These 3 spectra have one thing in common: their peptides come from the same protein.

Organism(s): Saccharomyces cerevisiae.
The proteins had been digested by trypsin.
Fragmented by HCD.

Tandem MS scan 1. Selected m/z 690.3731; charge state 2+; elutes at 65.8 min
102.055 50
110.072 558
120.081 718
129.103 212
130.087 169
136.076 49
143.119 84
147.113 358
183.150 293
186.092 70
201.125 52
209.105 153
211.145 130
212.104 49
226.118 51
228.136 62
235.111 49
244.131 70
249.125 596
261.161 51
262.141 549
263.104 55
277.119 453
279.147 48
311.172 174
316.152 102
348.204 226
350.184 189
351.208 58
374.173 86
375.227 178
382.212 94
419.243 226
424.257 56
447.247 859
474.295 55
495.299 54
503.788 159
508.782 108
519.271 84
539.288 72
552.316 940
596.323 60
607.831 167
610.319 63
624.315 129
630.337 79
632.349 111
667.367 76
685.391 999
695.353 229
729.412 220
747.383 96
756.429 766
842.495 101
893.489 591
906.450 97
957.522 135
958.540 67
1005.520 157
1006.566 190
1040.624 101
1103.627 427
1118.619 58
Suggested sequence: FEPLHAPNVIDK, probability 99%
Interpreted peaks: 685.391 = y6, 552.316 = y10²⁺, 447.247 = y8²⁺, 756.429 = y7, 120.081 = imm. F, 249.125 = a2, 893.489 = y8, 110.072 = imm. H, 262.141 = y2, 277.119 = b2, 1103.627 = y10, 147.113 = y1, 183.150 = internal PL-CO, 695.353 = b6, 348.204 = internal PLH, 419.243 = internal PLHA, 129.103 = y1-H2O, 1006.566 = y9, 375.227 = y3, 311.172 = internal PNV, 130.087 = y1-NH3, 607.831 = y11-H2O²⁺, 503.788 = y9²⁺, 1005.520 = b9, 209.105 = internal HA, 211.145 = internal PL, 624.315 = b5, 906.450 = b8, 382.212 = internal APNV, 374.173 = b3, 630.337 = internal PLHAPN, 539.288 = internal PNVID, 244.131 = y2-H2O, 596.323 = a5, 424.257 = internal PNVI, 474.295 = y4, 102.055 = imm. E, 212.104 = internal PN

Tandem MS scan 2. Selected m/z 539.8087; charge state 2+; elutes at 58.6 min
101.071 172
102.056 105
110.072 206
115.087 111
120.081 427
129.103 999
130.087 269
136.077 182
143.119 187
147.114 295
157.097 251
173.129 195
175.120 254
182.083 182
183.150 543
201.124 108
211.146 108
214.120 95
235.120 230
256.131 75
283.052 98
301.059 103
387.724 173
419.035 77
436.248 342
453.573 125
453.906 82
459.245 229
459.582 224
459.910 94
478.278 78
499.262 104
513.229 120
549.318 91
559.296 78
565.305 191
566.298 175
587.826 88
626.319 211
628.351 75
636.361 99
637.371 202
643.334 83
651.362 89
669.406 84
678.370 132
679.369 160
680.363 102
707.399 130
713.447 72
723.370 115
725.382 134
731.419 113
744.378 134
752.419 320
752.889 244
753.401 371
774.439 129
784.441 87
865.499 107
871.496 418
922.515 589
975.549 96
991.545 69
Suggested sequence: GVGLGRPFLY, probability 99%
Interpreted peaks: 129.103 = a2, 922.515 = y8, 120.081 = imm. F, 752.419 = y6, 157.097 = b2, 637.371 = b7, 136.077 = imm. Y, 182.083 = y1, 678.370 = y5-NH3, 865.499 = y7, 214.120 = b3, 784.441 = b8

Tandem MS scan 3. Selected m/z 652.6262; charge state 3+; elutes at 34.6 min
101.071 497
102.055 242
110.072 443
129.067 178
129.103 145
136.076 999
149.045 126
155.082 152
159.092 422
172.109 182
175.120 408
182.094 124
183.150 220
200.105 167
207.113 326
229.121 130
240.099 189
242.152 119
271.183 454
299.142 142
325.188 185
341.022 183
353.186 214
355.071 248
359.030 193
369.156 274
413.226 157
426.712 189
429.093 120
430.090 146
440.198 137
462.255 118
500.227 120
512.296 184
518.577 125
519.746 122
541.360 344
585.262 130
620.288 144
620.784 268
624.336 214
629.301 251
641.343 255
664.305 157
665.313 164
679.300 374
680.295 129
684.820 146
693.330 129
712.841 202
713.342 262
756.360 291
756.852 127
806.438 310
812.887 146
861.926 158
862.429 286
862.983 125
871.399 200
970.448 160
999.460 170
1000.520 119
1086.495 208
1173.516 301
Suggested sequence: QAWAYYSSGAN(deam)DEVTHR, probability 98%
Interpreted peaks: 136.076 = imm. Y, 101.071 = a1, 110.072 = imm. H, 159.092 = imm. W, 175.120 = y1, 207.113 = y3²⁺, 1173.516 = y11, 756.360 = y6, 369.156 = b3-NH3, 641.343 = y5, 102.055 = imm. E, 1086.495 = y10, 871.399 = y7, 512.296 = y4, 172.109 = a2, 129.067 = internal GA, 999.460 = y9, 200.105 = b2, 413.226 = y3, 620.288 = b5, 440.198 = b4-NH3, 229.121 = internal EV, 182.094 = b2-H2O, 500.227 = y9²⁺

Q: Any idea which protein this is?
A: L-lactate dehydrogenase (cytochrome) (CYB2, P00175).

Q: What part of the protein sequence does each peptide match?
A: FEPLHAPNVIDK (142-153), QAWAYYSSGANDEVTHR (219-235), GVGLGRPFLY (508-517).

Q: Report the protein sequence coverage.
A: 7% of the sequence (39 out of 591 residues).